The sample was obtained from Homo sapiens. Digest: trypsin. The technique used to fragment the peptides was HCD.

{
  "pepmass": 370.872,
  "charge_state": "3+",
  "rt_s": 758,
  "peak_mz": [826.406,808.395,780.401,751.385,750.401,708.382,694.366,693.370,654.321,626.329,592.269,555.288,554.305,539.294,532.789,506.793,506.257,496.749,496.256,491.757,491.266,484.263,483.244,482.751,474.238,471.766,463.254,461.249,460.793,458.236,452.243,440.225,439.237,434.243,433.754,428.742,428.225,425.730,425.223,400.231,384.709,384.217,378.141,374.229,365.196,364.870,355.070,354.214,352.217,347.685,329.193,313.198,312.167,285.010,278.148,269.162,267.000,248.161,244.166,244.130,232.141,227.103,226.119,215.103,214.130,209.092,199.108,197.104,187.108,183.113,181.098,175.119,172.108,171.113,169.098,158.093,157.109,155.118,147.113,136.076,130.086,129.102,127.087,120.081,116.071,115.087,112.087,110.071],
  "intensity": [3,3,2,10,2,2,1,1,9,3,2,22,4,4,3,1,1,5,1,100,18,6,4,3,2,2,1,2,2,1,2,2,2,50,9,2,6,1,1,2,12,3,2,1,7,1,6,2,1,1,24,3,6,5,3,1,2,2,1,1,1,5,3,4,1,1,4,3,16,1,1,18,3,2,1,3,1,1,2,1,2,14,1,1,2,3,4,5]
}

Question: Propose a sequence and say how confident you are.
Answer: KDVGRPQ[Deamidated]PGR [0.99]

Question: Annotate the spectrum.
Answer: 112.087 imm R-NH3 | 157.109 y1-H2O | 158.093 y1-NH3 | 175.119 y1 | 187.108 internal DV-CO | 214.130 y2-H2O | 215.103 internal DV | 226.119 b2-H2O | 227.103 b2-NH3 | 232.141 y2 | 244.130 b2 | 278.148 y5²⁺ | 312.167 y3-NH3 | 313.198 internal VGR | 329.193 y3 | 347.685 y6-NH3²⁺ | 364.870 precursor-H2O³⁺ | 365.196 precursor-NH3³⁺ | 384.709 y7²⁺ | 425.730 y8-NH3²⁺ | 428.225 internal DVGR | 434.243 y8²⁺ | 440.225 y4-H2O | 458.236 y4 | 482.751 y9-H2O²⁺ | 483.244 y9-NH3²⁺ | 491.757 y9²⁺ | 539.294 b5-NH3 | 555.288 y5 | 694.366 y6-NH3 | 751.385 y7-NH3

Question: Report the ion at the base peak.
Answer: What appears at m/z 491.757 is y9²⁺, namely the last 9 residues (DVGRPQPGR), charge 2+.

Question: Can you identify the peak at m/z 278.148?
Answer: Ion y5²⁺ is the peak at m/z 278.148: the last 5 residues (PQPGR), charge 2+.

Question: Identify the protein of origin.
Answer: Transgelin-2 (TAGLN2, P37802), residues 40 to 49.